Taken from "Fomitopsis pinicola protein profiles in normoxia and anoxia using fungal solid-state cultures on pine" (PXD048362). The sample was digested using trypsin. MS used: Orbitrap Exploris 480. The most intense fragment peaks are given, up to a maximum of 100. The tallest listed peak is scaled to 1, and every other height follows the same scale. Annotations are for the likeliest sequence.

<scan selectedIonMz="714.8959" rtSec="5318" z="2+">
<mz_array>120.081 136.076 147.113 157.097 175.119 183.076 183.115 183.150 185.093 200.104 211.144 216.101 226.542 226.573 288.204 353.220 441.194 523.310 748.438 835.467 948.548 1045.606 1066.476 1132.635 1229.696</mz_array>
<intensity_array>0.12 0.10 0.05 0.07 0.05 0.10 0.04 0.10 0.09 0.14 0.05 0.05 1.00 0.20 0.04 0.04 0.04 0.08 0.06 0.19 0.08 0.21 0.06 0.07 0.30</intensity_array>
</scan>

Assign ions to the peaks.
175.119,y1+ +R
288.204,y2+ +I
748.438,y6+
835.467,y7+ +S
948.548,y8+ +I
1045.606,y9+ +P
523.310,y9++
1132.635,y10+ +S
1229.696,y11+ +P
200.104,b2+ +AQ
183.076,b2-NH3+
157.097,internal-PS-CO
183.150,internal-PI-CO
185.093,internal-PS
211.144,internal-PI
120.081,immonium F

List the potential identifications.
1. AQPSPISFLAEIR (very strong)